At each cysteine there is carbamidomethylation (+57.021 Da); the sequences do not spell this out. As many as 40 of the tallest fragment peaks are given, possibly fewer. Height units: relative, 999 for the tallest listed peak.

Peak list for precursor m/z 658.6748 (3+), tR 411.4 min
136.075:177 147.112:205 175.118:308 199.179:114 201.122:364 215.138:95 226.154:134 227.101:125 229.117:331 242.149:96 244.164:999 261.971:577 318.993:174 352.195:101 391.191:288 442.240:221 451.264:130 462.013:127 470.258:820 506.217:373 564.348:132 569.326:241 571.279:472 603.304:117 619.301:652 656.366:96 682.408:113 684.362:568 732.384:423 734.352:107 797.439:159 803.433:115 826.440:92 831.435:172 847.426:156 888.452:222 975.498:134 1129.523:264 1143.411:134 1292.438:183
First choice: ITHVIFDMDGLLLDSER, 99%
Modifications: none; Elemental formula: C87H140N22O28S; Theoretical neutral mass: 1972.9928 Da; Precursor error: +4.9 ppm; Cleavages seen: 11 of 16; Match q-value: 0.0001; Neutral mass: 1973.003 Da; Order taken from the database: I1-T2, F6-D7, M8-G10, S15-E16
Peak labels: 175.118 y1; 391.191 y3; 506.217 y4; 619.301 y5; 732.384 y6; 215.138 b2; 352.195 b3; 451.264 b4; 564.348 b5; 826.440 b7; 1129.523 b10

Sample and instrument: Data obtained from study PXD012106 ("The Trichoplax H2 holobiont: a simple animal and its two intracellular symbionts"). The sample is from Trichoplax sp. H2. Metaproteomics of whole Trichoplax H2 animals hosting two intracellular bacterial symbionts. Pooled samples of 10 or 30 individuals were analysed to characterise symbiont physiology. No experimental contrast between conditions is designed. Recorded for this sample: material: whole animals. Peptides were produced with trypsin as the protease. Spectra were acquired by HCD fragmentation; the instrument was Q Exactive.